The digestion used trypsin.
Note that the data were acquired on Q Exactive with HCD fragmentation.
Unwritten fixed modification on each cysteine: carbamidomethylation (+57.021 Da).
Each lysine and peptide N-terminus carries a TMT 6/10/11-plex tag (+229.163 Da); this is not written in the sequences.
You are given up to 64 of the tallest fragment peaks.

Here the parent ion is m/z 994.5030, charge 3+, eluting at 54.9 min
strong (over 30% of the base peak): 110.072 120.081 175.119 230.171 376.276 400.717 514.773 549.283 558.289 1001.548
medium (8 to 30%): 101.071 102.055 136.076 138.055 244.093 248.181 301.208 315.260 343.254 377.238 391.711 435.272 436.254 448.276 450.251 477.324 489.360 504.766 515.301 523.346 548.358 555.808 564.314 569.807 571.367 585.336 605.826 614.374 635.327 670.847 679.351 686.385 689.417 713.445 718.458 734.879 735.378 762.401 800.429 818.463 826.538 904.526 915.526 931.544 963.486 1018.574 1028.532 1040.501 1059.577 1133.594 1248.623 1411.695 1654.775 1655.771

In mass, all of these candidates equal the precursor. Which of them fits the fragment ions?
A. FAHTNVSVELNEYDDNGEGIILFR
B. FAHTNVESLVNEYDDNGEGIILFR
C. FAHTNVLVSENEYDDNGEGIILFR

The answer is FAHTNVESLVNEYDDNGEGIILFR, option B. Tally of matched b and y ions: 17 for A, 20 for B and 17 for C.

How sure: confident
Matched peaks:
  102.055 imm. E
  110.072 imm. H
  120.081 imm. F
  136.076 imm. Y
  175.119 y1
  230.171 intact tag
  244.093 int NE
  377.238 b1
  391.711 b5-H2O++
  400.717 b5++
  435.272 y3
  448.276 b2
  450.251 b6++
  514.773 b7++
  548.358 y4
  549.283 b8-H2O++
  558.289 b8++
  585.336 b3
  605.826 b9-H2O++
  686.385 b4
  718.458 y6
  800.429 b5
  904.526 y8
  1001.548 y9-NH3
  1018.574 y9
  1028.532 b7
  1133.594 y10
  1248.623 y11
  1411.695 y12
  1654.775 y14
  1655.771 y14 isotope